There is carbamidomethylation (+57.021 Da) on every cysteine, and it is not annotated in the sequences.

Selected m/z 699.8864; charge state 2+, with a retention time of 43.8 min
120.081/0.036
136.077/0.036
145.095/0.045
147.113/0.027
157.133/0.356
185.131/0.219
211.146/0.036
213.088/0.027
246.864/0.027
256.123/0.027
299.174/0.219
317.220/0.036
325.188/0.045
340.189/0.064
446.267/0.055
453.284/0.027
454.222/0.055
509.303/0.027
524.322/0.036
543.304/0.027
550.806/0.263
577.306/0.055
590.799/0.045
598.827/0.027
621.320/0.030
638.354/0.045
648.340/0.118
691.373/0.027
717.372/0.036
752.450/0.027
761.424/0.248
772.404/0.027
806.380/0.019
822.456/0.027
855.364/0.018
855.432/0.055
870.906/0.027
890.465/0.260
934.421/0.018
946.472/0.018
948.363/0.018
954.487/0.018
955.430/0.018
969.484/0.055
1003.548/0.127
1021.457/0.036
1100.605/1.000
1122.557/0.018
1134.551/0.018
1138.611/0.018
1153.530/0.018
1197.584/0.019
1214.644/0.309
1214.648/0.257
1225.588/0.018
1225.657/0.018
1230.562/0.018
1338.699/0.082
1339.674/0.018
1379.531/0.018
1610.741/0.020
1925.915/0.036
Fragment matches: 1100.605 y10 | 157.133 a2 | 1214.644 y11 | 550.806 y10^2 | 890.465 y8 | 761.424 y7 | 185.131 b2 | 299.174 b3 | 1003.548 y9 | 648.340 y6 | 340.189 PLE internal | 446.267 y4 | 577.306 y5 | 325.188 INP internal | 638.354 b6 | 211.146 PL internal | 317.220 y3 | 621.320 b6-NH3 | 598.827 y11-H2O^2 | 147.113 y1 | 509.303 b5 | 691.373 precursor-NH3^2
Suggested sequence: AINPLELAMEAVK
Confidence in the match: 99%
Mods: none | Chemical formula: C62H107N15O19S | Calculated mass: 1397.7588 Da | Precursor error: -0.4 ppm | Explained intensity: 72% | Backbone bonds with an ion: 10 of 12 | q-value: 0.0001 | Neutral mass: 1397.758 Da | Order not fixed by the main ion series: A1-I2, A11-V12

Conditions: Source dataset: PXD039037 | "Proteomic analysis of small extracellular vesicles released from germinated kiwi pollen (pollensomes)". The sample originates from Actinidia chinensis. EVs pelleted by ultracentrifugation (100000 g) from germination medium, lysed in RIPA, S-trap trypsin digestion, RP-HPLC (C18 microflow) on TripleTOF 6600+, data-dependent acquisition (Top 30). The proteins underwent trypsin digestion. What were the spectra measured on? TripleTOF 6600.